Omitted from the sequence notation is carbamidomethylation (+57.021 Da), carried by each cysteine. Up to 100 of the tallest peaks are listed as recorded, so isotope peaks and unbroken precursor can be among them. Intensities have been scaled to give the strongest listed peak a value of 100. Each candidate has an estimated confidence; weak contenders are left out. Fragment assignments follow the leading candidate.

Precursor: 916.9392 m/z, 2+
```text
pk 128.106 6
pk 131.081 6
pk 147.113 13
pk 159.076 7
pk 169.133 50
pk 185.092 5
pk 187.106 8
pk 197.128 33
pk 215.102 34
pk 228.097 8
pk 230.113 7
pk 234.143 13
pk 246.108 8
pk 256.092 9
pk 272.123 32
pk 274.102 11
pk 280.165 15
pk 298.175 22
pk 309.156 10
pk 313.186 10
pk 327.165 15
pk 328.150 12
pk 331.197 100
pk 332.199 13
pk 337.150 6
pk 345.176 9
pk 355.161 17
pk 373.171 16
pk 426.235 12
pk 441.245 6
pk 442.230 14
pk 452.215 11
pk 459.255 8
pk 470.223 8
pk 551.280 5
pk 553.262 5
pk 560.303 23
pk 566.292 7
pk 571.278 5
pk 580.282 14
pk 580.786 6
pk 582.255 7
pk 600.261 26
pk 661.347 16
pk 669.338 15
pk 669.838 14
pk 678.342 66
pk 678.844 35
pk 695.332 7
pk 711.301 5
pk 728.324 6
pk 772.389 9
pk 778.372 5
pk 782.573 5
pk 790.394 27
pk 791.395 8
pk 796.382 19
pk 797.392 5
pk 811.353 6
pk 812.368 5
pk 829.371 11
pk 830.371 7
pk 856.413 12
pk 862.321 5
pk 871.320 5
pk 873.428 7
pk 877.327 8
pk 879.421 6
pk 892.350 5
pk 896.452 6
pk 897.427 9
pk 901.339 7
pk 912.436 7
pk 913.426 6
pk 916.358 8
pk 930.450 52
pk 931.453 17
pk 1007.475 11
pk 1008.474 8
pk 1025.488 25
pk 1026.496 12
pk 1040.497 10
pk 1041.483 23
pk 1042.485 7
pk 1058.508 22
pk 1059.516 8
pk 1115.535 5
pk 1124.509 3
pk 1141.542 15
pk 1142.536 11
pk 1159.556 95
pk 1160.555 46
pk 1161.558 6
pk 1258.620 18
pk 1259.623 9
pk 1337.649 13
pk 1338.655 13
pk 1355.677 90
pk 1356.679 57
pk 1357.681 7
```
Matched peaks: -
Best match: not identified
Observed mass: 1831.864 Da

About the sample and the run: Digested with trypsin. The spectra come from Orbitrap Fusion Lumos, and fragmentation was by HCD.